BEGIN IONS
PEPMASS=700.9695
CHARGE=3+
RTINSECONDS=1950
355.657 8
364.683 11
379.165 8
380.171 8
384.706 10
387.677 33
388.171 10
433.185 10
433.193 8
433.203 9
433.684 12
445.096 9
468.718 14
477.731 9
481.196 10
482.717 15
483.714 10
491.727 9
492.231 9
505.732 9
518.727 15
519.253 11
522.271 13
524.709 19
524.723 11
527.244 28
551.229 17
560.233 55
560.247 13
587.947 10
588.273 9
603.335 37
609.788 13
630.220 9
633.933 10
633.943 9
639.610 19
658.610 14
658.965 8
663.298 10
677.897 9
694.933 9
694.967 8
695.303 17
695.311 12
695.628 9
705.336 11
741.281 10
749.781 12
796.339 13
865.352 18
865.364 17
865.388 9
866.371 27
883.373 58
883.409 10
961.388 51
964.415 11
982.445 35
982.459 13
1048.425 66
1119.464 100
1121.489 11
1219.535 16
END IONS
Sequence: SPHISNC[Carbamidomethyl]SVASDY[Phospho]LDLDK
P(correct): 0.90
PTMs: carbamidomethylation on C7 and phosphorylation on Y13; Formula: C85H134N23O35PS; Calculated monoisotopic mass: 2099.8871 Da; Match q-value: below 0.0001; Source protein: RAD51-associated protein 1 (RAD51AP1, Q96B01); Location: 139-156; Residues whose order the peaks leave open: S1-P2, H3-S5, N6-C7, D12-Y13, L14-K18
Ion assignments: 603.335 -> y5; 961.388 -> y7 +DY[Phospho]; 481.196 -> y7^2; 1048.425 -> y8 +S; 524.709 -> y8^2; 1119.464 -> y9 +A; 560.233 -> y9^2; 639.610 -> y16^3; 522.271 -> b5; 796.339 -> b7 +NC[Carbamidomethyl]; 883.373 -> b8 +S; 982.445 -> b9 +V; 491.727 -> b9^2; 527.244 -> b10^2 +A; 749.781 -> b13^2 +SDY[Phospho]; 551.229 -> y9-H2O^2; 865.364 -> b8-H2O; 433.185 -> b8-H2O^2; 433.684 -> b8-NH3^2; 964.415 -> b9-H2O; 482.717 -> b9-H2O^2; 518.727 -> b10-NH3^2; 741.281 -> b13-NH3^2; 694.967 -> prec-H2O^3; 695.303 -> prec-NH3^3; 492.231 -> b9^2 iso1

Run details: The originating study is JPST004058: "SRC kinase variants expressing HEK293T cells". Sampled organism(s): Homo sapiens. HEK293T cells expressing GFP-fused SRC kinase domain variants were compared with GFP-only control cells. Phosphopeptides were enriched and analysed by phosphoproteomics to study the effects of the variants. Sample details: strain: HEK293T; material: cell lysate; extract: TiO2 phosphopeptide enrichment. Enzyme: trypsin.